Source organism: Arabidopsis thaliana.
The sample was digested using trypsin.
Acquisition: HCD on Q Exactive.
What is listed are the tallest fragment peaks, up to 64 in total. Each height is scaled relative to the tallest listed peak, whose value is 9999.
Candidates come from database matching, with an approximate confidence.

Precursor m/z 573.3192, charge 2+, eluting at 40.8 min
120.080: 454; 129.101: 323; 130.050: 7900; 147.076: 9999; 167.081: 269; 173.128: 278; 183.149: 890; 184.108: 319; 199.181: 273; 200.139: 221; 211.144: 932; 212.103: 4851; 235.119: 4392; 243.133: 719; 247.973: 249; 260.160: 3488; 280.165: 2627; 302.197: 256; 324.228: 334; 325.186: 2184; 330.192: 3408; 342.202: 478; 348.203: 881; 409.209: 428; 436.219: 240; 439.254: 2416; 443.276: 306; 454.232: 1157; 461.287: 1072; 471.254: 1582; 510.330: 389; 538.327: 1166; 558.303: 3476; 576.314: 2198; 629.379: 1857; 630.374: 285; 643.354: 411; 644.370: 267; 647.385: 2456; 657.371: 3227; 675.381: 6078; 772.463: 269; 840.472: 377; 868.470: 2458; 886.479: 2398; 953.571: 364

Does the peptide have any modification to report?
No reportable modification.

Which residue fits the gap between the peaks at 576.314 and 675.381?
The match is valine (V): gap 99.067, residue mass 99.068.

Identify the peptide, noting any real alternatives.
HPLIDVPNLQ - 0.99

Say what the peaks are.
y_1-NH3 at 130.050, y_1 at 147.076, int. PL-CO at 183.149, int. PN-CO at 184.108, int. PL at 211.144, int. PN at 212.103, b_2 at 235.119, y_2-NH3 at 243.133, y_2 at 260.160, int. PLI at 324.228, int. PNL at 325.186, b_3-H2O at 330.192, int. LID at 342.202, b_3 at 348.203, int. PLID at 439.254, b_4-H2O at 443.276, y_4-NH3 at 454.232, b_4 at 461.287, y_4 at 471.254, int. PLIDV at 538.327, b_5-H2O at 558.303, b_5 at 576.314, a_6 at 647.385, b_6-H2O at 657.371, b_6 at 675.381, b_8-H2O at 868.470, b_8 at 886.479

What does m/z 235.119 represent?
The ion b_2 gives the peak at m/z 235.119; it corresponds to the first 2 residues (HP), charge 1+.